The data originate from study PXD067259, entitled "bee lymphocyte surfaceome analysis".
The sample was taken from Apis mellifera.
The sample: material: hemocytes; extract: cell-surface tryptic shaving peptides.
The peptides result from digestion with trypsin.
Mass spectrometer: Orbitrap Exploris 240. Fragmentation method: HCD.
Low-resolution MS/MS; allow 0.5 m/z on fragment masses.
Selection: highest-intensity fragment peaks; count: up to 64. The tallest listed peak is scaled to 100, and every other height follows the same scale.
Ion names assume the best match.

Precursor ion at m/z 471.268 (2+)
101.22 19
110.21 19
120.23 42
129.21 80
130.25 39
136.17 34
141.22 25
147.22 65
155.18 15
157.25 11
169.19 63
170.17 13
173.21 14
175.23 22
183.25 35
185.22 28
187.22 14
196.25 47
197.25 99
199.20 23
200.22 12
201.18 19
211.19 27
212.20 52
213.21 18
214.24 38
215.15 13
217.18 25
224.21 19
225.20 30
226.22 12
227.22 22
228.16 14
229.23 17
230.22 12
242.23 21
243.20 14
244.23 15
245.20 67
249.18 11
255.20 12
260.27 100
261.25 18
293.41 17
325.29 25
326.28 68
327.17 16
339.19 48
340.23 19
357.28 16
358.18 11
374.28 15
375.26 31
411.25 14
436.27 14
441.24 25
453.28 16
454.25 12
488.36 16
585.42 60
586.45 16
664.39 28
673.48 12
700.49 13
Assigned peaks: 260.27 -> y2, 129.21 -> y1-H2O, 147.22 -> y1, 585.42 -> y5, 339.19 -> b3-H2O, 214.24 -> a2, 375.26 -> y3, 225.20 -> b2-NH3, 664.39 -> b6-H2O, 242.23 -> b2, 101.22 -> a1, 224.21 -> b2-H2O, 293.41 -> y5^2+, 357.28 -> b3, 488.36 -> y4, 586.45 -> y5 M+1, 436.27 -> b4-H2O, 700.49 -> y6
First choice: QIDPLDLK 99%
Theoretical neutral mass: 940.5229 Da
Bond coverage: 6 of 7
From protein: Proline dehydrogenase (LOC411808, A0A7M7GPW1)
Location: 58-65
Species: Apis mellifera
Observed mass: 940.521 Da
Stretches of unproven order: Q1-I2